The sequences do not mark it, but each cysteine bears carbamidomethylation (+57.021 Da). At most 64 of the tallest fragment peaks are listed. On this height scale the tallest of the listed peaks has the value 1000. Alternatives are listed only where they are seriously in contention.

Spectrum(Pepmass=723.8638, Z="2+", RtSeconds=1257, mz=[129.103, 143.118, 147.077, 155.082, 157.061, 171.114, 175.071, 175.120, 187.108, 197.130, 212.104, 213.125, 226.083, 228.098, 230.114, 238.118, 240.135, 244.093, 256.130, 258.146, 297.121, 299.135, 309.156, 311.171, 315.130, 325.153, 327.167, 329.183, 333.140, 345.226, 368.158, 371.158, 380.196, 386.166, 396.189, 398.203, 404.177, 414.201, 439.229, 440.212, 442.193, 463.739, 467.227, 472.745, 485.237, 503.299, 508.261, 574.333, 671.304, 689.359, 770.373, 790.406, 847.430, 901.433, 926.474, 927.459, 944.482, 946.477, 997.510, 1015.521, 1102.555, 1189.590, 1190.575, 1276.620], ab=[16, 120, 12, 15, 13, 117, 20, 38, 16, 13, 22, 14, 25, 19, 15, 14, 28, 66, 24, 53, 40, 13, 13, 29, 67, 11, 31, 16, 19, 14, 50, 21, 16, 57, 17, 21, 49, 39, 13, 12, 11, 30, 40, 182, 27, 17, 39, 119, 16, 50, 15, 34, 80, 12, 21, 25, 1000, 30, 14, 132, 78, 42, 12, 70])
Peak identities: 143.118 (a2) | 147.077 (int(SS-CO)) | 155.082 (int(PG)) | 157.061 (int(SS-H2O)) | 171.114 (b2) | 175.071 (int(SS)) | 175.120 (y1) | 187.108 (int(VS)) | 212.104 (int(ASA-H2O)) | 230.114 (int(ASA)) | 238.118 (int(SAP-H2O)) | 240.135 (b3-H2O) | 256.130 (int(SAP)) | 258.146 (b3) | 327.167 (b4-H2O) | 329.183 (int(SAAV)) | 333.140 (int(SSSA)) | 345.226 (y3) | 371.158 (int(PGTD)) | 414.201 (b5-H2O) | 442.193 (int(PGTDA)) | 463.739 (y10-H2O 2+) | 472.745 (y10 2+) | 485.237 (b6-H2O) | 503.299 (y5) | 508.261 (y11 2+) | 574.333 (y6) | 689.359 (y7) | 790.406 (y8) | 847.430 (y9) | 926.474 (y10-H2O) | 927.459 (y10-NH3) | 944.482 (y10) | 997.510 (y11-H2O) | 1015.521 (y11) | 1102.555 (y12) | 1189.590 (y13) | 1276.620 (y14)
Plausible peptides:
#1 AVSSSAPGTDASAAVR, probability 0.99
Mods: none
Elemental formula: C58H99N19O24
Calculated mass: 1445.7110 Da
Mass error: +1.4 ppm
Explained intensity: 79%
Bond coverage: 12 of 15
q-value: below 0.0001
Source protein: RRM domain-containing protein (FUG_LOCUS257876, A0A4E9DWL7)
Species: Gibberella zeae
Precursor neutral mass: 1445.713 Da
Residues whose order the peaks leave open: A1-V2, S12-A13, A14-V15

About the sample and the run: In terms of species, the sample is from Fusarium graminearum. Experimental condition: extract: stress granule-enriched fraction. Peptides were produced with trypsin as the protease. The experiment used Q Exactive as its mass spectrometer.